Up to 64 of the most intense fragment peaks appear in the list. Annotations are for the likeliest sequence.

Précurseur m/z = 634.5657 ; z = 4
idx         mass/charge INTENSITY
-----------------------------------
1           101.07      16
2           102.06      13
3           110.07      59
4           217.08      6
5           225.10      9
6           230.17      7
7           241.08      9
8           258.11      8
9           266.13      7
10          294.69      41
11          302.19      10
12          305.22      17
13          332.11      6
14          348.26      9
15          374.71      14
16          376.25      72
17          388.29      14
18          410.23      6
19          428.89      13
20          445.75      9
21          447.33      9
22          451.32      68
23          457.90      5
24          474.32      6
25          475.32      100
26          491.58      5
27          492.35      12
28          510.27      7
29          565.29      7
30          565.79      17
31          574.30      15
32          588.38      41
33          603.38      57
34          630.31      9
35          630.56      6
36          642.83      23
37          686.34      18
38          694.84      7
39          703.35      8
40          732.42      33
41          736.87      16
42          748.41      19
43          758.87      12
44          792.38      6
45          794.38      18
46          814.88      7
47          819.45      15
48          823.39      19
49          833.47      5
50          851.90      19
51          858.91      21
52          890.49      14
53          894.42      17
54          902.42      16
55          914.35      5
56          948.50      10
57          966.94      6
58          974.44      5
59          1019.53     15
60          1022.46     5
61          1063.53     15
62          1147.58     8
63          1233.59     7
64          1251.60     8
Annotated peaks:
451.32,y1 +K[TMTpro]
588.38,y2 +H
294.69,y2^2+
748.41,y3 +C[Carbamidomethyl]
374.71,y3^2+
819.45,y4 +A
410.23,y4^2+
890.49,y5 +A
445.75,y5^2+
1019.53,y6 +E
510.27,y6^2+
1147.58,y7 +Q
574.30,y7^2+
642.83,y8^2+ +H
428.89,y8^3+
686.34,y9^2+ +S
457.90,y9^3+
736.87,y10^2+ +T
491.58,y10^3+
794.38,y11^2+ +D
851.90,y12^2+ +D
902.42,y13^2+ +T
966.94,y14^2+ +E
376.25,b1 +[TMTpro]-A
475.32,b2 +V
603.38,b3 +Q
732.42,b4 +E
833.47,b5 +T
948.50,b6 +D
1063.53,b7 +D
1251.60,b9 +TS
694.84,b10^2+ +H
758.87,b11^2+ +Q
823.39,b12^2+ +E
858.91,b13^2+ +A
894.42,b14^2+ +A
974.44,b15^2+ +C[Carbamidomethyl]
565.29,y7-H2O^2+
565.79,y7-NH3^2+
1022.46,y15-NH3^2+
1233.59,b9-H2O
814.88,b12-NH3^2+
348.26,a1
447.33,a2
630.31,precursor-NH3^4+
217.08,TD internal
225.10,SH internal
258.11,QE internal
266.13,HQ internal
332.11,TDD internal
101.07,imm(Q)
102.06,imm(E)
110.07,imm(H)
305.22,whole tag
630.56,precursor-NH3^4+ iso1
Candidate peptides: {"[TMTpro]-AVQETDDTSHQEAAC[Carbamidomethyl]HK[TMTpro]": "99%"}
PTMs: a TMTpro tag on the N-terminus, carbamidomethylation on C15 and a TMTpro tag on K17; Chemical formula: C92[13C]14H169N27[15N]4O38S; Calculated mass: 2534.2317 Da; Mass error: +0.8 ppm; Share of listed intensity explained: 93%; Protein match: Alpha-1-antiproteinase (SERPINA1, P34955); Location: 31-47; Taxon: Bos taurus

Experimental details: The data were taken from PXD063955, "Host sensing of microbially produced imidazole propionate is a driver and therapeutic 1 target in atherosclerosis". The sample was obtained from Mus musculus. Proteolytic enzyme: trypsin. Which instrument and fragmentation? Orbitrap Fusion and HCD.